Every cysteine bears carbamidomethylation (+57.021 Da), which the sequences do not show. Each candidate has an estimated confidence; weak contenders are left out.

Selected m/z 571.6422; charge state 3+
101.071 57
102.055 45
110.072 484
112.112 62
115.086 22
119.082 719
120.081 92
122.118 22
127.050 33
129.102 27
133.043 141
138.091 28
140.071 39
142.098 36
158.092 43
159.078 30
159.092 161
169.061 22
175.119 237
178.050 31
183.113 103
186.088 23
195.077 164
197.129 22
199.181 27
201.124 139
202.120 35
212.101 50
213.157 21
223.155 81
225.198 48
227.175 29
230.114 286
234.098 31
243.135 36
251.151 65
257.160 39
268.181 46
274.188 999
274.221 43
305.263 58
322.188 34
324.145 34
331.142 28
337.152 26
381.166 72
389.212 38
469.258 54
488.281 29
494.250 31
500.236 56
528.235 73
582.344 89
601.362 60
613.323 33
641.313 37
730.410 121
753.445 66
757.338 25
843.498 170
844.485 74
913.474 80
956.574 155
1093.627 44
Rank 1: TQFGWHIIELVDVR 99%
Mods: none
Chemical formula: C80H121N21O21
Error: +0.1 ppm
Intensity explained: 60%
Backbone bonds with an ion: 10 of 13
From protein: peptidylprolyl isomerase (H16_A1514, Q0KBH5)
Observed mass: 1711.905 Da
Assigned peaks:
101.071 57 immonium Q
102.055 45 immonium E
110.072 484 immonium H
112.112 62 ?
115.086 22 ?
119.082 719 ?
120.081 92 immonium F
122.118 22 ?
127.050 33 ?
129.102 27 ?
133.043 141 ?
138.091 28 ?
140.071 39 ?
142.098 36 ?
158.092 43 y1-NH3+
159.078 30 ?
159.092 161 immonium W
169.061 22 ?
175.119 237 y1+
178.050 31 ?
183.113 103 ?
186.088 23 ?
195.077 164 ?
197.129 22 ?
199.181 27 internal II-CO
201.124 139 ?
202.120 35 a2+
212.101 50 b2-H2O+
213.157 21 ?
223.155 81 internal HI-CO
225.198 48 ?
227.175 29 internal II
230.114 286 b2+
234.098 31 ?
243.135 36 internal IE
251.151 65 internal HI
257.160 39 y2-NH3+
268.181 46 ?
274.188 999 y2+
274.221 43 ?
305.263 58 ?
322.188 34 ?
324.145 34 internal WH
331.142 28 ?
337.152 26 ?
381.166 72 internal GWH
389.212 38 y3+
469.258 54 ?
488.281 29 y4+
494.250 31 internal GWHI
500.236 56 ?
528.235 73 internal FGWH
582.344 89 ?
601.362 60 y5+
613.323 33 b10++
641.313 37 ?
730.410 121 y6+
753.445 66 ?
757.338 25 b6+
843.498 170 y7+
844.485 74 ?
913.474 80 ?
956.574 155 y8+
1093.627 44 y9+

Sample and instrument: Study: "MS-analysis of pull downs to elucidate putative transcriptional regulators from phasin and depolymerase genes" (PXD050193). The sample comes from Cupriavidus necator H16. The sample: strain: Re2058/pCB113 (derived from H16); material: promoter pull-down eluate from crude protein extract; medium: mineral salts medium with canola oil and urea; treatment: promoter DNA pull-down. The proteins had been digested by trypsin. These spectra were measured on Q Exactive HF. These are deconvoluted peaks, so an ion of higher charge, the precursor included, can appear at its 1+ m/z.